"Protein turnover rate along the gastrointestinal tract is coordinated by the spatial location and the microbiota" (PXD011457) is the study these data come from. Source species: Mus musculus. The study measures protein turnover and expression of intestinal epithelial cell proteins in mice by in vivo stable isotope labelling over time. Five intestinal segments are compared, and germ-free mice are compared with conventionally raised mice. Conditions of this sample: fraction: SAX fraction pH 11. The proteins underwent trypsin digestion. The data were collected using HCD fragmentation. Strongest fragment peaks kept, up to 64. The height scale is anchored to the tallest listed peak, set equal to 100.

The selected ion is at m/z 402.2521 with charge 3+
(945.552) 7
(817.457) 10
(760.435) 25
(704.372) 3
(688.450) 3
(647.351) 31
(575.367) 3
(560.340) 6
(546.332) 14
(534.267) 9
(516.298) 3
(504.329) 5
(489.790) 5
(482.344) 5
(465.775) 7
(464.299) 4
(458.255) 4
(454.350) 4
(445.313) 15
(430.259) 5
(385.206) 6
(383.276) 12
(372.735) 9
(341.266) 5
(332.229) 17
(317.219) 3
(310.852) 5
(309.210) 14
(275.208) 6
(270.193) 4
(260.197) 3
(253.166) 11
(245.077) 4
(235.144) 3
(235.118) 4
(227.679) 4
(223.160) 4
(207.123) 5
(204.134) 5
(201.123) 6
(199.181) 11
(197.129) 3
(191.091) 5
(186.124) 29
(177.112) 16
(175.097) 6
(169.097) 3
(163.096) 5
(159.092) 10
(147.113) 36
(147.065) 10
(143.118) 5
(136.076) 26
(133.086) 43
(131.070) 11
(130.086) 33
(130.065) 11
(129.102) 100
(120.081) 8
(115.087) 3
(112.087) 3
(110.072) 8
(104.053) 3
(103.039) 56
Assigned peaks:
129.10 y1-H2O
147.11 y1
130.09 y1-NH3
136.08 Y immonium
760.44 b6
332.23 y3
445.31 y4
546.33 y9(2+)
383.28 b3
199.18 a2
534.27 int(RVYD)
465.78 b8(2+)
275.21 y2
560.34 y5
482.34 b4
489.79 y8(2+)
223.16 y4(2+)
454.35 a4
112.09 R-NH3 immonium
Peptide: LLRVYDLGKK [very high]
Modified residues: none
Formula: C56H97N15O14
Precursor mass error: +0.4 ppm
Share of listed intensity explained: 46%
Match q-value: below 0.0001
Protein: Splicing factor 3B subunit 3 (Sf3b3, Q921M3)
Residues: 966-975
Measured neutral mass: 1203.734 Da
Residues the ladder does not order: none